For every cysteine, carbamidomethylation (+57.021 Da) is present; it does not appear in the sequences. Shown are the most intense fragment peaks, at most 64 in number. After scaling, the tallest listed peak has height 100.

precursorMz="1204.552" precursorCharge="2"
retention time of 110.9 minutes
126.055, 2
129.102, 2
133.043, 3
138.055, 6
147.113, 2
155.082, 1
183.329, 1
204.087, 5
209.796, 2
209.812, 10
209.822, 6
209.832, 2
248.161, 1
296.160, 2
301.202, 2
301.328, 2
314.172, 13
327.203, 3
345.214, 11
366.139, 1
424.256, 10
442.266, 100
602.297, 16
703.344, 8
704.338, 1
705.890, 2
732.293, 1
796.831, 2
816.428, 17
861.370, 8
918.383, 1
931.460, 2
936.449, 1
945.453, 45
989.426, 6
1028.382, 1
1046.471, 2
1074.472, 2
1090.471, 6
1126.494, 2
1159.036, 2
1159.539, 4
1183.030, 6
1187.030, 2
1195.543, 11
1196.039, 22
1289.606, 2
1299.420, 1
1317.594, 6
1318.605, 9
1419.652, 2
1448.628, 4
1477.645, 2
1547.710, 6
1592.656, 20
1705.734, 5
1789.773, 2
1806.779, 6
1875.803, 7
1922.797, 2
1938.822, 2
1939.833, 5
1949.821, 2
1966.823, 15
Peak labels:
mz,ion
129.102,a(2)
133.043,C(cam) immonium
147.113,y(1)
248.161,y(2)
296.160,internal-PPT
327.203,y(3)-H2O
345.214,y(3)
424.256,y(4)-H2O
442.266,y(4)
602.297,y(5)
703.344,y(6)
796.831,b(15)^2
816.428,y(7)
861.370,b(7)
918.383,b(8)
931.460,y(8)
936.449,y(17)-H2O^2
945.453,y(17)^2
989.426,b(9)
1046.471,y(19)^2
1074.472,y(9)-NH3
1090.471,b(10)
1126.494,y(20)^2
1195.543,precursor-H2O^2
1196.039,precursor-NH3^2
1289.606,a(13)
1317.594,b(13)
1318.605,y(12)
1419.652,y(13)
1477.645,b(14)
1547.710,y(15)
1592.656,b(15)
1705.734,b(16)
1789.773,b(17)-NH3
1806.779,b(17)
1938.822,a(18)
1966.823,b(18)
Ranking:
1) GVCSDWRGATGGLCDLTCPPTK (very strong, 99%)
Mods: only the fixed ones; Chemical formula: C99H158N30O34S3; From protein: Mucin-5B (MUC5B, Q9HC84); Position in protein: 5342-5363; Protein's organism: Homo sapiens; Observed mass: 2407.089 Da; Residues the ladder does not order: G1-V2, S4-D5, W6-R7, G11-L13

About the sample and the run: In terms of species, the sample is from Homo sapiens. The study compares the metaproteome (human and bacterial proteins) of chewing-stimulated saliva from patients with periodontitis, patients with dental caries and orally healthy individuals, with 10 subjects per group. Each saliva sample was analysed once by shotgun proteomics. Sample conditions: material: stimulated saliva; extract: LysC and trypsin digest; method: nano-LC C18 reversed phase, Q Exactive HF, top12 DDA HCD. The digestion used trypsin. Fragmentation was done with HCD.